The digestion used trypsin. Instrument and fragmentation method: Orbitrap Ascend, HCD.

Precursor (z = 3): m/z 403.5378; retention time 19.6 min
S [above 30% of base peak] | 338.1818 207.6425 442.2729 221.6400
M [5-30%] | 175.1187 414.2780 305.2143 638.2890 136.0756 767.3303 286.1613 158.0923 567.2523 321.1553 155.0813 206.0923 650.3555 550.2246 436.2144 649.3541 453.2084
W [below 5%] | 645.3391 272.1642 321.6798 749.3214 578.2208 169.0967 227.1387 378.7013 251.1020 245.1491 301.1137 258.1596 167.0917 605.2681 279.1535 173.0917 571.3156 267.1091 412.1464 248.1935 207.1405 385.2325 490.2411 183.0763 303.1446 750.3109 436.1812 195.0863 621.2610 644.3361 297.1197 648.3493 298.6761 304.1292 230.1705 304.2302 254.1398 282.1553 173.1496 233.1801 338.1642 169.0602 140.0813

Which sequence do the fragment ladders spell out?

The precursor appears at m/z 403.5378 with charge 3+; its neutral mass is 1207.592 Da.

y fragments, read from the C-terminus, starting with one water and one proton (19.018):
y1 175.1187: +156.1009 = R
y2 338.1818: +163.0631 = Y
y3 453.2084: +115.0266 = D
y4 567.2523: +114.0439 = N
y5 638.2890: +71.0367 = A
y6 767.3303: +129.0413 = E
Taking the last y ion from MH+ leaves 441.27 = H with the terminal +304.21

b series, read from the N-terminus, beginning at a proton (1.007):
b1 442.2729: +441.2656 = H with the terminal +304.21
b2 571.3156: +129.0427 = E

Matched peptide: [TMTpro]-HEANDYR. Calculated mass: 1207.591 Da.

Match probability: 99%
Fragment assignments: 136.0756 (imm Y), 158.0923 (y(1)-NH3), 175.1187 (y(1)), 221.6400 (b(1)++), 286.1613 (b(2)++), 301.1137 (int. AND), 305.2143 (tag ion), 321.1553 (y(2)-NH3), 321.6798 (b(3)++), 338.1818 (y(2)), 378.7013 (b(4)++), 414.2780 (a(1)), 436.1812 (y(3)-NH3), 436.2144 (b(5)++), 442.2729 (b(1)), 453.2084 (y(3)), 550.2246 (y(4)-NH3), 567.2523 (y(4)), 571.3156 (b(2)), 621.2610 (y(5)-NH3), 638.2890 (y(5)), 749.3214 (y(6)-H2O), 750.3109 (y(6)-NH3), 767.3303 (y(6))